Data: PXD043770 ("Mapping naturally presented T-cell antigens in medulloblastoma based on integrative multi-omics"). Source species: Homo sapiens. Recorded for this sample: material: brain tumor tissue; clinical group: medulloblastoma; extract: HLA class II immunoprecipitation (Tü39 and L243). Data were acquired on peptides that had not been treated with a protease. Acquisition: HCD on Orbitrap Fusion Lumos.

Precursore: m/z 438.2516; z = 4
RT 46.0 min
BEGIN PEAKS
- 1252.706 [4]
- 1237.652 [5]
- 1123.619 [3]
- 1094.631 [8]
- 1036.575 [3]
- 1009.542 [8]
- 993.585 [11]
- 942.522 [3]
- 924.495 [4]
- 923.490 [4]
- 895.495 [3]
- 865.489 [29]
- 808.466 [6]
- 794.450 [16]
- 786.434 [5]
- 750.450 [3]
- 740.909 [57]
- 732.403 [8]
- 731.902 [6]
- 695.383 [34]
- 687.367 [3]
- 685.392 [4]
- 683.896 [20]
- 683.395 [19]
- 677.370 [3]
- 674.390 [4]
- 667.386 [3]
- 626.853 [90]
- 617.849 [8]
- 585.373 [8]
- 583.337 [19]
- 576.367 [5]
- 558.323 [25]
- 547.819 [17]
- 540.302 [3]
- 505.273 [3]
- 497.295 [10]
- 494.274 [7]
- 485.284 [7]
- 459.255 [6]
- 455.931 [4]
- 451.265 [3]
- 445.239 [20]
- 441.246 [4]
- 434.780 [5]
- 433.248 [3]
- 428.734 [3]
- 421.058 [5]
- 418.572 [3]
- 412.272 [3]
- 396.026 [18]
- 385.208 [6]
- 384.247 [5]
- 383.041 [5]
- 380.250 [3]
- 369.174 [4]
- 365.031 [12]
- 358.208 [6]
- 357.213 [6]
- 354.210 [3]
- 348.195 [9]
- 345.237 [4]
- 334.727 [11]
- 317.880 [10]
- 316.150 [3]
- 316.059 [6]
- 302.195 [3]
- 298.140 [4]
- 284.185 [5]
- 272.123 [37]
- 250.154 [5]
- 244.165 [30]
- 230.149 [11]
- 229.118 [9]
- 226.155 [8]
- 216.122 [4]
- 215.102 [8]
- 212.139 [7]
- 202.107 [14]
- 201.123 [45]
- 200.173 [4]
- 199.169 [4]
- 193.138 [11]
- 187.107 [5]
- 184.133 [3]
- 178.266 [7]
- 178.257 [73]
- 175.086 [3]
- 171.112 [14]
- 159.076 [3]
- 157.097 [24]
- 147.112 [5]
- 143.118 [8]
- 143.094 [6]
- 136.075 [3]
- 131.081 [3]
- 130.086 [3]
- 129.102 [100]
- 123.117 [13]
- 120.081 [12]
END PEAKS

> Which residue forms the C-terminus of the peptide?
Lysine, written K.

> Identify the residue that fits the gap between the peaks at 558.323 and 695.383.
It works out to 137.060, which fits histidine (H) (residue mass 137.059).

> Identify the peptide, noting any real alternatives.
LGVDISATKAVHISNPK [0.99]

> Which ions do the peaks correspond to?
m/z 129.102: y1-H2O
m/z 130.086: y1-NH3
m/z 131.081: int SA-CO
m/z 143.118: a2
m/z 147.112: y1
m/z 157.097: int GV
m/z 159.076: int SA
m/z 171.112: b2
m/z 187.107: int VD-CO
m/z 201.123: int IS
m/z 212.139: int TK-H2O
m/z 215.102: int VD
m/z 226.155: y2-H2O
m/z 229.118: int DI
m/z 230.149: int TK
m/z 244.165: y2
m/z 272.123: int GVD
m/z 298.140: int DIS-H2O
m/z 316.150: int DIS
m/z 348.195: y6²⁺
m/z 357.213: a4
m/z 358.208: y3
m/z 385.208: b4
m/z 433.248: y8²⁺
m/z 445.239: y4
m/z 455.931: y13³⁺
m/z 494.274: y14³⁺
m/z 497.295: y9²⁺
m/z 547.819: y10²⁺
m/z 558.323: y5
m/z 583.337: y11²⁺
m/z 617.849: y12-H2O²⁺
m/z 626.853: y12²⁺
m/z 674.390: y13-H2O²⁺
m/z 677.370: y6-H2O
m/z 683.395: y13²⁺
m/z 683.896: y13²⁺ 13C
m/z 695.383: y6
m/z 731.902: y14-H2O²⁺
m/z 732.403: y14-H2O²⁺ 13C
m/z 740.909: y14²⁺
m/z 794.450: y7
m/z 865.489: y8
m/z 993.585: y9
m/z 1094.631: y10
m/z 1252.706: y12

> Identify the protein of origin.
Phenylalanine--tRNA ligase beta subunit (FARSB, Q9NSD9), residues 427 to 443.

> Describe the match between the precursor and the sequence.
Calculated m/z: 438.2519; error: -0.7 ppm.

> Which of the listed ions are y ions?
y1, y2, y3, y4, y5, y6, y7, y8, y9, y10, y11, y12, y13 and y14.